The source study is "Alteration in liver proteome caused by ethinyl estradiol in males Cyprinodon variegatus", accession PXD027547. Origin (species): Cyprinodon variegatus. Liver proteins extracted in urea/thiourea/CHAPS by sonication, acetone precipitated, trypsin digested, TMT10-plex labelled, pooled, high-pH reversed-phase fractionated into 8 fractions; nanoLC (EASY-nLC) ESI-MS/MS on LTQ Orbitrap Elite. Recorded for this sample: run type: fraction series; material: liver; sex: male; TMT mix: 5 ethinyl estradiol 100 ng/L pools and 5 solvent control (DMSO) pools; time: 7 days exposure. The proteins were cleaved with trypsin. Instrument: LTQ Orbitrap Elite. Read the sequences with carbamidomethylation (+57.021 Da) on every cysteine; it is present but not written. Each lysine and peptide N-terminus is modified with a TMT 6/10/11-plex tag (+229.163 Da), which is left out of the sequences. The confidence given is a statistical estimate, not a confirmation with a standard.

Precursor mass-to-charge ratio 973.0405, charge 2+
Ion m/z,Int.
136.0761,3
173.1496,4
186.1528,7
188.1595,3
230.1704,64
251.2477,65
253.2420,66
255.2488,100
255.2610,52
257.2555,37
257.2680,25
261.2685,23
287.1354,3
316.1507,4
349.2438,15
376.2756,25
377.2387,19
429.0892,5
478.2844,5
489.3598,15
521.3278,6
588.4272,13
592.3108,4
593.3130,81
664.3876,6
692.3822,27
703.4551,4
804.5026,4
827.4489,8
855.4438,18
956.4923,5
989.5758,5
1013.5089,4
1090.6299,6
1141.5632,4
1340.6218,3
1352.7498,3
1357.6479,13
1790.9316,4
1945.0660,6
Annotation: y1 at 376.2756, y2 at 489.3598, y3 at 588.4272, y4 at 703.4551, y5 at 804.5026, y7 at 989.5758, y8 at 1090.6299, y10 at 1352.7498, b1 at 377.2387, b2 at 478.2844, b3 at 593.3130, b4 at 692.3822, b5 at 855.4438, b6 at 956.4923, b7 at 1013.5089, b8 at 1141.5632, b10 at 1357.6479, b10-NH3 at 1340.6218, a1 at 349.2438, a4 at 664.3876, a5 at 827.4489, parent at 1945.0660, internal TGQ at 287.1354, internal TDV at 316.1507, Y immonium at 136.0761, cleaved tag at 230.1704
Top hit: FTDVYTGQTDVLK
Certainty: 99%
Modified residues: only the fixed ones
Cleavages seen: 12 of 12
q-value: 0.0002
From protein: Alpha-galactosidase (A0A3Q2CIR8)
Position in protein: 369-381
Protein's organism: Cyprinodon variegatus